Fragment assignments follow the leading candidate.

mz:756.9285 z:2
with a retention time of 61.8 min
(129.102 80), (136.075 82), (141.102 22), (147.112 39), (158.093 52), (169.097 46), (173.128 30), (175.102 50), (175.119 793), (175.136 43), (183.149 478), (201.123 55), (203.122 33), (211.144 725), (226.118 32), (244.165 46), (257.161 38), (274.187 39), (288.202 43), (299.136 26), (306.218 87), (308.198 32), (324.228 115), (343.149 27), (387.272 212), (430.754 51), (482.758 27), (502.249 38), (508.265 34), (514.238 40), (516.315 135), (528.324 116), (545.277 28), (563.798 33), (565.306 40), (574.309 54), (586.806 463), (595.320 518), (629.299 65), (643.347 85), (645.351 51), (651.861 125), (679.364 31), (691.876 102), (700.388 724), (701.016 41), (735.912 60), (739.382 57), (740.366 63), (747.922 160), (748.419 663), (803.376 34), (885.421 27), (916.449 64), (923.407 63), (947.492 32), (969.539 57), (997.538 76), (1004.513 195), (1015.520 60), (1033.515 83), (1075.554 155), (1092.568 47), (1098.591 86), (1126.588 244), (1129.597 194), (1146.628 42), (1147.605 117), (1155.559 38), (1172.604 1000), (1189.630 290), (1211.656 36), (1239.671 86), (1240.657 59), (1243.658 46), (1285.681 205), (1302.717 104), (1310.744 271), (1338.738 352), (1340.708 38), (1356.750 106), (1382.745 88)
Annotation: 175.119 = y1, 274.187 = y2, 387.272 = y3, 516.315 = y4, 645.351 = y5, 1189.630 = y10, 595.320 = y10++, 1302.717 = y11, 651.861 = y11++, 700.388 = y12++, 211.144 = b2, 324.228 = b3, 997.538 = b9, 1126.588 = b10, 563.798 = b10++, 1239.671 = b11, 1338.738 = b12, 158.093 = y1-NH3, 257.161 = y2-NH3, 947.492 = y7-NH3, 1004.513 = y8-NH3, 1075.554 = y9-NH3, 1172.604 = y10-NH3, 586.806 = y10-NH3++, 1285.681 = y11-NH3, 643.347 = y11-NH3++, 1382.745 = y12-NH3, 691.876 = y12-NH3++, 306.218 = b3-H2O, 183.149 = a2, 1098.591 = a10, 1310.744 = a12, 747.922 = parent-H2O++, 748.419 = parent-NH3++, 141.102 = int(PA-CO), 169.097 = int(PA), 226.118 = int(PAG), 308.198 = int(PLP), 136.075 = imm. Y
Best candidate: IPLPAGYREEIVR (confidence 99%)
Mods: none | Theoretical neutral mass: 1511.8460 Da | Matched intensity: 79% | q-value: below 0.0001 | Protein match: Lanosterol synthase (LSS, P48449) | Position in protein: 117-129 | Species: Homo sapiens | Neutral mass: 1511.842 Da

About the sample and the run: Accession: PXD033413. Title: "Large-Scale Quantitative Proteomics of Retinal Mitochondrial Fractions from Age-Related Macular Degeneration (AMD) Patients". The biological material was derived from Homo sapiens. Conditions of this sample: material: retinal pigment epithelium, organelle-enriched fraction; clinical group: early AMD (Minnesota Grading System stage 2). The proteins were cleaved with trypsin. The spectra were recorded on Orbitrap Fusion Lumos.